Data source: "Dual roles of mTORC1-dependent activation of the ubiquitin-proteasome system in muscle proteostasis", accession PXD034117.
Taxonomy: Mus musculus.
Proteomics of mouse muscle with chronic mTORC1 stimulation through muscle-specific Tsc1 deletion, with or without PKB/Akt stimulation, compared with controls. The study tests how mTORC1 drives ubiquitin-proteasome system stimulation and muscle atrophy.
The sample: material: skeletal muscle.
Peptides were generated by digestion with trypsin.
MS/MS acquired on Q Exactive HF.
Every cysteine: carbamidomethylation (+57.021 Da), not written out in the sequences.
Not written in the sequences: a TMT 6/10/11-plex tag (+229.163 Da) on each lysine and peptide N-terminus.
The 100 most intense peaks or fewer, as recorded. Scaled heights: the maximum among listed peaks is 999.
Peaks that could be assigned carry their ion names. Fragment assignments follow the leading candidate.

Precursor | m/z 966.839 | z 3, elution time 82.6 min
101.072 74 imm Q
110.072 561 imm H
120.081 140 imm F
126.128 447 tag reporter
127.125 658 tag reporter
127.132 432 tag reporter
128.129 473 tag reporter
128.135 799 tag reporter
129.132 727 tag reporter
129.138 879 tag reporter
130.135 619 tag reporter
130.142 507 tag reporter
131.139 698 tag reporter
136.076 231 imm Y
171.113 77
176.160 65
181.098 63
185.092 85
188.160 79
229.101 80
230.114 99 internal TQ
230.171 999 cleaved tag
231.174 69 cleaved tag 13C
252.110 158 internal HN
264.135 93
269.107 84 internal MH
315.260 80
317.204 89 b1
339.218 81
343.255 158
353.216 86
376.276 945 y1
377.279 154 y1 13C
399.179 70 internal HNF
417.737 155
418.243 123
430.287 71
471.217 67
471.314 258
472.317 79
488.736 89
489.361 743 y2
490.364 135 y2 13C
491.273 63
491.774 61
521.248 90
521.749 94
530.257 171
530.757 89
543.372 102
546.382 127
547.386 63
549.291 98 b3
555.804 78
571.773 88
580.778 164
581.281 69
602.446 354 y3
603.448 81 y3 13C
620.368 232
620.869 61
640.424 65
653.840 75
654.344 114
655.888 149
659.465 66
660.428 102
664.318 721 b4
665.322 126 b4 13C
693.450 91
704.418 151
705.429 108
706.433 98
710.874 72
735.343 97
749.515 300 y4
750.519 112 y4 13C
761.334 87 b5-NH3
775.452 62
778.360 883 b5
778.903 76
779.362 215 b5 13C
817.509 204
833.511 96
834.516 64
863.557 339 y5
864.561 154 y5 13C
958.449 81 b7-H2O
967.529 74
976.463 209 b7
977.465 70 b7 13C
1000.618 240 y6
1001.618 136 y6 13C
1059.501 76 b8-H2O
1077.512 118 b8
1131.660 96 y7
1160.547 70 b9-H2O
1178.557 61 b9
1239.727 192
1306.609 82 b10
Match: STMDNPTTTQYANLMHNFILK (prob. 0.99)
PTMs: only the fixed ones | Share of listed intensity explained: 75% | Source protein: Dynein light chain roadblock-type 1 (Dynlrb1, P62627) | Order taken from the database: T2-M3, P6-T7, Y11-L14